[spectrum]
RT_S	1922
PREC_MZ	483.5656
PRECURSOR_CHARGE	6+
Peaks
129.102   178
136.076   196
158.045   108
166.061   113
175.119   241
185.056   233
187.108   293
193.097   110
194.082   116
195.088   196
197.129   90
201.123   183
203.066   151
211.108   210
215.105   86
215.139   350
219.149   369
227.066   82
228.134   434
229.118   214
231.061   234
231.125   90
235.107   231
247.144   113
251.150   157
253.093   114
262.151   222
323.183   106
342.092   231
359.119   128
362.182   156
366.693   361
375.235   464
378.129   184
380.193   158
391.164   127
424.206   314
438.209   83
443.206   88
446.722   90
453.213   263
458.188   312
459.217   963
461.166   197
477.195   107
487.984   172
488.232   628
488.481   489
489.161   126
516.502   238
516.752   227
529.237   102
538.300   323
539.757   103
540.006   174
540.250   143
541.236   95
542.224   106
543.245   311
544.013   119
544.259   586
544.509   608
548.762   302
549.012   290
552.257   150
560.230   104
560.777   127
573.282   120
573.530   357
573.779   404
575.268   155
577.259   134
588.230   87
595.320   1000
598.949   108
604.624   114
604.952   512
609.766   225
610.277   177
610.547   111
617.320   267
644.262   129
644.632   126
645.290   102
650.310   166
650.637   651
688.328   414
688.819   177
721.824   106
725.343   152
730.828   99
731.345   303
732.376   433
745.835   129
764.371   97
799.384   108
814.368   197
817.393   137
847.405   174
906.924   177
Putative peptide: VQDDFVEIHGKHNERQ[Deamidated]DDHGYISR selected as M+1, 0.90
Calculated mass: 2894.3332 Da
Explained intensity: 38%
Source protein: Alpha-crystallin A chain (CRYAA, P02489)
Position in protein: 89-112
Protein's organism: Homo sapiens
Residues the ladder does not order: V1-Q2, G10-K11, E14-D17
Identified fragments: 175.119 y_1, 262.151 y_2, 375.235 y_3, 538.300 y_4, 595.320 y_5, 732.376 y_6, 366.693 y_6^2, 847.405 y_7, 424.206 y_7^2, 688.819 y_11^2, 745.835 y_12^2, 814.368 y_13^2, 543.245 y_13^3, 906.924 y_15^2, 604.952 y_15^3, 650.637 y_16^3, 688.328 y_17^3, 731.345 y_18^3, 764.371 y_19^3, 228.134 b_2, 458.188 b_4, 211.108 b_2-NH3, 588.230 b_5-NH3, 323.183 HGK internal, 359.119 QDD internal, 362.182 EIH-H2O internal, 378.129 DDF internal, 380.193 EIH internal, 477.195 DDFV internal, 529.237 NERQ[Deamidated] internal, 136.076 imm. Y

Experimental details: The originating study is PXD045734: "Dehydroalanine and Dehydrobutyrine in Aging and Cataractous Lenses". In terms of species, the sample is from Homo sapiens. The peptides result from digestion with trypsin. How were the spectra acquired? On Q Exactive, using HCD.